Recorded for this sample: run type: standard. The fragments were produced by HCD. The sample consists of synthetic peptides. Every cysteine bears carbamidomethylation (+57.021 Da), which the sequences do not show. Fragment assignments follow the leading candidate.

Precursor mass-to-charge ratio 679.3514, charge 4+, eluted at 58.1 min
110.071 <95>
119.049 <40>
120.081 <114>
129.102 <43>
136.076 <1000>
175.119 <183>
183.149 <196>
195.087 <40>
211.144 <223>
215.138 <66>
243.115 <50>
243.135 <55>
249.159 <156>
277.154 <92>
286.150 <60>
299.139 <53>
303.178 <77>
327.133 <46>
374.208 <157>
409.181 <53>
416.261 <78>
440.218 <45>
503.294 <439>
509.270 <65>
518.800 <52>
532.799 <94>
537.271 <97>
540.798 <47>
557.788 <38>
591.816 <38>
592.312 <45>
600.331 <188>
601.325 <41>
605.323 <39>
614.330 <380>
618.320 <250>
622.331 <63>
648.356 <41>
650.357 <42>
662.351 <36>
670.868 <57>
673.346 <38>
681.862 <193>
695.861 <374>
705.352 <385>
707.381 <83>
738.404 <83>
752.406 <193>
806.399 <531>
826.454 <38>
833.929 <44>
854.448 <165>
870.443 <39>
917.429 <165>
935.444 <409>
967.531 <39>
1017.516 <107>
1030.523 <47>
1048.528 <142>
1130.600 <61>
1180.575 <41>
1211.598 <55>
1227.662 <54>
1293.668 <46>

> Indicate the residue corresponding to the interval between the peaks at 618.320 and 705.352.
The spacing comes out at 87.032. That corresponds to serine (S), residue mass 87.032.

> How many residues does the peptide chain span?
It has 23 residues.

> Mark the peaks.
- y1, 175.12
- y2, 303.18
- y3, 416.26
- y4, 503.29
- y5, 618.32
- y6, 705.35
- y7, 806.40
- y8, 935.44
- y9, 1048.53
- y10, 1211.60
- b2, 195.09
- b4, 409.18
- b5, 537.27
- b7, 707.38
- b8, 854.45
- b10 2+, 532.80
- b11, 1227.66
- b11 2+, 614.33
- b12 2+, 695.86
- b13 2+, 752.41
- b14 2+, 833.93
- y2-NH3, 286.15
- y8-H2O, 917.43
- y9-H2O, 1030.52
- b11-H2O 2+, 605.32
- a8, 826.45
- internal PL-CO, 183.15
- internal PL, 211.14
- internal LE-CO, 215.14
- internal LE, 243.14
- internal LY-CO, 249.16
- internal LY, 277.15
- internal YY-CO, 299.14
- internal YY, 327.13
- internal PLY, 374.21
- internal LYY, 440.22
- internal PLYYL, 650.36
- immonium H, 110.07
- immonium F, 120.08
- immonium Y, 136.08

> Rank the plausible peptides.
HGVDKGLFPLYYLYLETSDSLQR [confident, 99%]

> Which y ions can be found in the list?
y1, y2, y3, y4, y5, y6, y7, y8, y9 and y10.

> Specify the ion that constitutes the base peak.
The signal at m/z 136.076 corresponds to immonium Y, namely the immonium ion of tyrosine.

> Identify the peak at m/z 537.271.
m/z 537.271 is identified as b5, representing the first 5 residues (HGVDK), charge 1+.